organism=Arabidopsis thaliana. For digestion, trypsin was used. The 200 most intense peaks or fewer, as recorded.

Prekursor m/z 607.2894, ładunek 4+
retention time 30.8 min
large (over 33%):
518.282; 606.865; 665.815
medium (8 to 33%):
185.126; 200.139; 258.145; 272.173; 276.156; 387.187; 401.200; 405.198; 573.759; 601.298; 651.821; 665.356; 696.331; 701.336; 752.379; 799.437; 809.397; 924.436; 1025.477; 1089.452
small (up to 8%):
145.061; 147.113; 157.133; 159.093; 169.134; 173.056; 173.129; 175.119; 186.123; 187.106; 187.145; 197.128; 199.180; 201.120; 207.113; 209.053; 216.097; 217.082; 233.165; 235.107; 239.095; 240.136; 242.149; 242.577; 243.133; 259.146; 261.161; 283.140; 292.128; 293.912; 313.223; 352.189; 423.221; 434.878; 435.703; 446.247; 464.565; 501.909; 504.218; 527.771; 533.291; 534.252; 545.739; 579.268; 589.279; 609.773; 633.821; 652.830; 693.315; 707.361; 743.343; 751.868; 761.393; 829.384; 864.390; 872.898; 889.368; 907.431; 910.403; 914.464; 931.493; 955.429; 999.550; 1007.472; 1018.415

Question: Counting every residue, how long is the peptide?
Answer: The peptide is 21 residues long.

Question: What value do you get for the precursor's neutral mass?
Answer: Subtract 1.00728 from the m/z and multiply the result by 4: 2425.128 Da.

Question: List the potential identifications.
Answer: IAKPVMNHYM(+15.99)EATDGSFIEEK [90%]; IAKPVM(+15.99)NHYMEATDGSFIEEK [5%]

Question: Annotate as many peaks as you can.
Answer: 665.815 [b11++]; 518.282 [y4+]; 809.397 [y7+]; 387.187 [y3-H2O+]; 665.356 [y5+]; 405.198 [y3+]; 601.298 [b10++]; 276.156 [y2+]; 701.336 [b12++]; 924.436 [y8+]; 752.379 [y6+]; 200.139 [int AK]; 258.145 [y2-H2O+]; 1025.477 [y9+]; 185.126 [b2+]; 401.200 [b10+++]; 157.133 [a2+]; 233.165 [int FI-CO]; 147.113 [y1+]; 743.343 [b13-NH3++]; 292.128 [int GSF]; 1007.472 [y9-H2O+]; 217.082 [int TD]; 751.868 [b13++]; 829.384 [b15-NH3++]; 446.247 [b8++]; 197.128 [b4-NH3++]; 872.898 [b16-NH3++]; 207.113 [int SF-CO]; 527.771 [b9++]; 579.268 [int PVMNH]; 243.133 [int IE]; 352.189 [b9+++]; 235.107 [int SF]; 145.061 [int GS]; 261.161 [int FI]; 313.223 [b3+]; 173.056 [int DG]; 259.146 [y2-H2O+ M+1]

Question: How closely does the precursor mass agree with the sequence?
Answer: That is an error of -0.4 ppm, since the calculated m/z is 607.2896.